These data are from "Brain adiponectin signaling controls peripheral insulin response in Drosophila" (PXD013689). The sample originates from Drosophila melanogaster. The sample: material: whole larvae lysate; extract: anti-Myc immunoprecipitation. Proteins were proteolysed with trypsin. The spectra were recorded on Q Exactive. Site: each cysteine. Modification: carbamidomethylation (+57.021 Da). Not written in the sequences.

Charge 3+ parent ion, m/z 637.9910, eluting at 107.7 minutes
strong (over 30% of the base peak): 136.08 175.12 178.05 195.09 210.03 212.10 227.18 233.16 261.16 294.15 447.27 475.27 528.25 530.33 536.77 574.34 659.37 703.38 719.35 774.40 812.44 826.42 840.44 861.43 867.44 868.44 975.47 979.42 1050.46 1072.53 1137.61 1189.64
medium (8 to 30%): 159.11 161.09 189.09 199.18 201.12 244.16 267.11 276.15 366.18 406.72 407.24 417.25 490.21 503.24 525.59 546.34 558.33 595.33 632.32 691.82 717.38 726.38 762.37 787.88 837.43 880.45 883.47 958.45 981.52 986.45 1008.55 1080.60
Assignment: [Gln->pyro-Glu]-QLLHVEHPNSDEILER, 99%
PTMs: cyclisation to pyroglutamate on the N-terminus
Bond coverage: 12 of 15
Taxon: Drosophila melanogaster
Neutral mass: 1910.951 Da
Order not fixed by the main ion series: Q1-L3, L14-E15
Ion assignments:
- 861.43: y7
- 536.77: y9++
- 703.38: b6
- 840.44: b7
- 1072.53: y9
- 475.27: b4
- 975.47: y8
- 175.12: y1
- 812.44: a7
- 659.37: y5
- 574.34: b5
- 227.18: int. LL
- 447.27: a4
- 212.10: int. PN
- 719.35: y12++
- 528.25: y9-NH3++
- 530.33: y4
- 774.40: y6
- 525.59: y13+++
- 787.88: y13++
- 366.18: int. HVE
- 199.18: int. LL-CO
- 417.25: y3
- 632.32: precursor-NH3+++
- 691.82: b12++
- 958.45: y8-NH3
- 546.34: a5
- 503.24: int. HVEH
- 267.11: int. EH